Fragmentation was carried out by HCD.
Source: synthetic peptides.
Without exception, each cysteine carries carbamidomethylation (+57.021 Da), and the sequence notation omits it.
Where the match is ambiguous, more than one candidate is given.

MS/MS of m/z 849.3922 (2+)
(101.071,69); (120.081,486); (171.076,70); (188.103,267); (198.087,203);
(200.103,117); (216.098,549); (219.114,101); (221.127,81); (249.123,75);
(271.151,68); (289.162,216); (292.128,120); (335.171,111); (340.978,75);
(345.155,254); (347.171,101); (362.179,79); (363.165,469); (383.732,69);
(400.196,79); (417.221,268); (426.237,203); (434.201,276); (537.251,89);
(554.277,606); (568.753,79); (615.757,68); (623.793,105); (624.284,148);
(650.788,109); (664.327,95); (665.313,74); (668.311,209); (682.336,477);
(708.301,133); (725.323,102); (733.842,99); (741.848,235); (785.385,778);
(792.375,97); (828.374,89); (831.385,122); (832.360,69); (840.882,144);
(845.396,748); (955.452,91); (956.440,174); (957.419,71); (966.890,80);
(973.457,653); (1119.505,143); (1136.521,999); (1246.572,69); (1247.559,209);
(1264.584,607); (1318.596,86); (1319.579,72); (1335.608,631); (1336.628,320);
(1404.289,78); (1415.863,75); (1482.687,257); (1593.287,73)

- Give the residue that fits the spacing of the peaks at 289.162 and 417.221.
  Subtraction gives 128.059, which matches the residue mass of glutamine (Q) (128.059).

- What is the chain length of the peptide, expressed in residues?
  It contains 13 residues.

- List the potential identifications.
  NTFAQYQYQHQNR, 0.99

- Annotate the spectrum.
  - 289.162: y2
- 417.221: y3
- 554.277: y4
- 682.336: y5
- 845.396: y6
- 973.457: y7
- 1136.521: y8
- 1264.584: y9
- 1335.608: y10
- 668.311: y10^2
- 1482.687: y11
- 741.848: y11^2
- 792.375: y12^2
- 216.098: b2
- 363.165: b3
- 434.201: b4
- 725.323: b6
- 271.151: y2-H2O
- 400.196: y3-NH3
- 537.251: y4-NH3
- 665.313: y5-NH3
- 828.374: y6-NH3
- 956.440: y7-NH3
- 1119.505: y8-NH3
- 1247.559: y9-NH3
- 624.284: y9-NH3^2
- 1318.596: y10-NH3
- 198.087: b2-H2O
- 345.155: b3-H2O
- 708.301: b6-NH3
- 188.103: a2
- 335.171: a3
- 840.882: prec-NH3^2
- 200.103: internal AQ
- 219.114: internal FA
- 221.127: internal TF-CO
- 249.123: internal TF
- 292.128: internal QY
- 347.171: internal FAQ
- 101.071: imm Q
- 120.081: imm F

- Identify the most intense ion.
  Ion y8 is the peak at m/z 1136.521: the last 8 residues (YQYQHQNR), charge 1+.